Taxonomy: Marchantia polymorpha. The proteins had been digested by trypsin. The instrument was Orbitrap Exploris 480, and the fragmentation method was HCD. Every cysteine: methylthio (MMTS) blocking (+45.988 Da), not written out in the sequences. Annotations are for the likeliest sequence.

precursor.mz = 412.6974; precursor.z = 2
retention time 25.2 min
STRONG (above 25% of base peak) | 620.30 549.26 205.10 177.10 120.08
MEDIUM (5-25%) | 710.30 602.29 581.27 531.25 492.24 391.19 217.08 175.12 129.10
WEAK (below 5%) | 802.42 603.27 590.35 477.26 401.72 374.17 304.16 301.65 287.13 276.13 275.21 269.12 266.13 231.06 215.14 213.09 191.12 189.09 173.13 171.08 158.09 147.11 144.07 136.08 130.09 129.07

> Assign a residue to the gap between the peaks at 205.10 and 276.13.
Spacing 71.03 -> alanine (A), residue mass 71.04.

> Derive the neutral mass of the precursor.
A neutral mass of 823.380 Da follows from (m/z − 1.00728) × 2.

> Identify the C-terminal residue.
R = arginine.

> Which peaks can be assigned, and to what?
- 175.12: y(1) +R
- 304.16: y(2) +E
- 391.19: y(3) +S
- 492.24: y(4) +T
- 549.26: y(5) +G
- 620.30: y(6) +A
- 205.10: b(2) +GF
- 276.13: b(3) +A
- 158.09: y(1)-NH3
- 287.13: y(2)-NH3
- 374.17: y(3)-NH3
- 531.25: y(5)-H2O
- 266.13: y(5)-H2O 2+
- 602.29: y(6)-H2O
- 603.27: y(6)-NH3
- 301.65: y(6)-H2O 2+
- 177.10: a(2)
- 129.07: internal AG
- 171.08: internal TS-H2O
- 189.09: internal TS
- 217.08: internal SE
- 120.08: Imm-F

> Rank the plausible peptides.
1. GFAGTSER (0.99)

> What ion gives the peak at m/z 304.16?
m/z 304.16 corresponds to y(2), i.e. the last 2 residues (ER), charge 1+.

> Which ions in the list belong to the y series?
y1, y2, y3, y4, y5 and y6.

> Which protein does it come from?
SKI-interacting protein SKIP SNW domain-containing protein (AXG93_2587s1430, A0A176WQM2), residues 522 to 529; it is shared, with other genes numbering 1.